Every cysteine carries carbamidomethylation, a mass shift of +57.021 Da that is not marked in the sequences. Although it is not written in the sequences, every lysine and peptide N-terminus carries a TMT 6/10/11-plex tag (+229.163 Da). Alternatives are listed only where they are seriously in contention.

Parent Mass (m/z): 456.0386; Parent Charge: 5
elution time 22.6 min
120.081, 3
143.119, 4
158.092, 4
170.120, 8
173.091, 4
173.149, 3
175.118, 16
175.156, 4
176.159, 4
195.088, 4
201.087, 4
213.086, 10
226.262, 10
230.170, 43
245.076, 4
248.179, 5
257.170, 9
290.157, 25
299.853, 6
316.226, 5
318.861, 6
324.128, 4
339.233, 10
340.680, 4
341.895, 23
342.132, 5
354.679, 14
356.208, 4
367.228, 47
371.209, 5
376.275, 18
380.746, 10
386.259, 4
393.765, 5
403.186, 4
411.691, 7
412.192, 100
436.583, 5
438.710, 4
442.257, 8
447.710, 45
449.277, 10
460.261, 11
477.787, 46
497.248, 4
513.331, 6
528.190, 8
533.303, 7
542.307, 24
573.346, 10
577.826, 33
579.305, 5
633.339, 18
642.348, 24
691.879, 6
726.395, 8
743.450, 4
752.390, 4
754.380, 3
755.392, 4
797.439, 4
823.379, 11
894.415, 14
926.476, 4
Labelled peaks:
* 175.118 = y1 +R
* 316.226 = y3²⁺ +VK
* 380.746 = y4²⁺ +E
* 449.277 = y5²⁺ +H
* 299.853 = y5³⁺
* 477.787 = y6²⁺ +G
* 318.861 = y6³⁺
* 542.307 = y7²⁺ +E
* 577.826 = y8²⁺ +A
* 642.348 = y9²⁺ +E
* 691.879 = y10²⁺ +V
* 367.228 = b1 +H
* 579.305 = b3 +PD
* 290.157 = b3²⁺
* 354.679 = b4²⁺ +E
* 823.379 = b5 +D
* 412.192 = b5²⁺
* 894.415 = b6 +A
* 447.710 = b6²⁺
* 497.248 = b7²⁺ +V
* 158.092 = y1-NH3
* 533.303 = y7-H2O²⁺
* 633.339 = y9-H2O²⁺
* 403.186 = b5-H2O²⁺
* 438.710 = b6-H2O²⁺
* 339.233 = a1
* 173.091 = int(EA-CO)
* 195.088 = int(GH)
* 201.087 = int(EA)
* 213.086 = int(PD)
* 245.076 = int(DE)
* 324.128 = int(EGH)
* 528.190 = int(PDEDA)
* 230.170 = cleaved tag
Candidate: HPDEDAVEAEGHEVKR
Chance of being right: 0.99
Modified residues: only the fixed ones
Precursor error: -1.4 ppm
Bonds covered: 13 of 15
Protein's organism: Homo sapiens
Observed mass: 2275.157 Da
Order taken from the database: P2-D3, V14-K15

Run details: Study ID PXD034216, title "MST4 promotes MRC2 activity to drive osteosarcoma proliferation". The analysed material came from Homo sapiens. Sample details: strain: SaOS-2; material: osteosarcoma cells; tmt mix: MST4 overexpression and empty vector control, three replicates each. Peptides were generated by digestion with trypsin. Recorded with HCD fragmentation (instrument: Orbitrap Fusion).